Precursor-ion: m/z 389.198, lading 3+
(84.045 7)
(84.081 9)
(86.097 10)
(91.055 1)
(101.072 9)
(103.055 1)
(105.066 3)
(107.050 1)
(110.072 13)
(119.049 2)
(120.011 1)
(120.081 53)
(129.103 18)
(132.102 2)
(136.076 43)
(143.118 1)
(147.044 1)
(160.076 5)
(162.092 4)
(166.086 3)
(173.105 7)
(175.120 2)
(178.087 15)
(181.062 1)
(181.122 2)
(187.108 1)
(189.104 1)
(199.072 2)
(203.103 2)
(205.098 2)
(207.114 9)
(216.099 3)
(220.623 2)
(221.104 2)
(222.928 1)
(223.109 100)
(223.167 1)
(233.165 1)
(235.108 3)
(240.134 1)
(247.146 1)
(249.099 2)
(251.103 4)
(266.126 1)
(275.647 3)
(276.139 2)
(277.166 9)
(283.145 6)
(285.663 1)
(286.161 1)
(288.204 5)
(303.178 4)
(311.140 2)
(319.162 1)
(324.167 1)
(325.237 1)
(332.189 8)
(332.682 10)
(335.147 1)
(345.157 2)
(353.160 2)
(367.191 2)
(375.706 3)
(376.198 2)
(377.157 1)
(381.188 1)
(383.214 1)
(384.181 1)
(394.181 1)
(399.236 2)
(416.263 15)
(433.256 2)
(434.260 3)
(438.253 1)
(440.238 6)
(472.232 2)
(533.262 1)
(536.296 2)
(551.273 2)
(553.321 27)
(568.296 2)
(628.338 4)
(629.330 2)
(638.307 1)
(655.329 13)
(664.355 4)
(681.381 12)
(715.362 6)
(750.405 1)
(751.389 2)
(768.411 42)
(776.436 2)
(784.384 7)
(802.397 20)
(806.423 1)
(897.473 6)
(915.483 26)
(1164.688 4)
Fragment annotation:
132.102 y1
288.204 y2
416.263 y3
553.321 y4
277.166 y4^2
681.381 y5
768.411 y6
915.483 y7
251.103 b2
399.236 y3-NH3
536.296 y4-NH3
664.355 y5-NH3
332.682 y5-NH3^2
750.405 y6-H2O
751.389 y6-NH3
375.706 y6-H2O^2
376.198 y6-NH3^2
897.473 y7-H2O
223.109 a2
207.114 internal FS-CO
216.099 internal SQ
235.108 internal FS
266.126 internal QH
283.145 internal YF-CO
311.140 internal YF
335.147 internal SQH-H2O
353.160 internal SQH
394.181 internal QHQ
84.045 Imm-Q-NH3
86.097 Imm-L/I
101.072 Imm-Q
110.072 Imm-H
120.081 Imm-F
136.076 Imm-Y
Plausible peptides:
- SYFSQHQRI, probability 99%
Chemical formula: C52H76N16O15
Calculated monoisotopic mass: 1164.5676 Da
From protein: Zinc finger protein 829 (ZNF829, Q3KNS6)
Location: 225-233
Taxon: Homo sapiens
Observed mass: 1164.572 Da

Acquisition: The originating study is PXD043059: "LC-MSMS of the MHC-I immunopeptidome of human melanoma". Sample: Homo sapiens. Conditions of this sample: extract: MHC class I immunoprecipitated peptides. Note that the peptides were measured with no protease digestion. Acquisition instrument: orbitrap.